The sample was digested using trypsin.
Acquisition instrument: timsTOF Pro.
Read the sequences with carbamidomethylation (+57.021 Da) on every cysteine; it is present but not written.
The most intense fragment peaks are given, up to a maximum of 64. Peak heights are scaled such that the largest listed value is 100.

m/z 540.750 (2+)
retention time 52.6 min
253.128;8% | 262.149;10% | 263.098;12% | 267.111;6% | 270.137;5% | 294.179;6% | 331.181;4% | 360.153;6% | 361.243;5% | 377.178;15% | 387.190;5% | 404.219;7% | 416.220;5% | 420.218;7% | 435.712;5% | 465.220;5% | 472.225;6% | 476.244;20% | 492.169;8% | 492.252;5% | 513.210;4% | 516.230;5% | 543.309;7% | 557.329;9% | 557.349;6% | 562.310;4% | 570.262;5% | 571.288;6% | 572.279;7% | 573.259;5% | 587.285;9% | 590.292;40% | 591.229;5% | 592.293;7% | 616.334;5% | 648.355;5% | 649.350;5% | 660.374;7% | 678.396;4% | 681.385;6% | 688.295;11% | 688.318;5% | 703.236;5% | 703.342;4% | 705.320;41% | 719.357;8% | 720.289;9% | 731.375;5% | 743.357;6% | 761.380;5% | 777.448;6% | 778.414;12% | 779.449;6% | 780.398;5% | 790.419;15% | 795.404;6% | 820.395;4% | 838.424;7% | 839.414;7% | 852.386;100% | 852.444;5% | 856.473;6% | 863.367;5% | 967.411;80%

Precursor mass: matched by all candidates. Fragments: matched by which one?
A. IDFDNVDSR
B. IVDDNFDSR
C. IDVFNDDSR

A: IDFDNVDSR. Matched b and y ions stand at 7 for A, 3 for B and 4 for C.

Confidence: very strong, 99%
Marked peaks: [(262.149, "y(2)"), (377.178, "y(3)"), (476.244, "y(4)"), (590.292, "y(5)"), (705.320, "y(6)"), (852.386, "y(7)"), (967.411, "y(8)"), (360.153, "y(3)-NH3"), (572.279, "y(5)-H2O"), (573.259, "y(5)-NH3"), (688.295, "y(6)-NH3"), (492.169, "int DFDN")]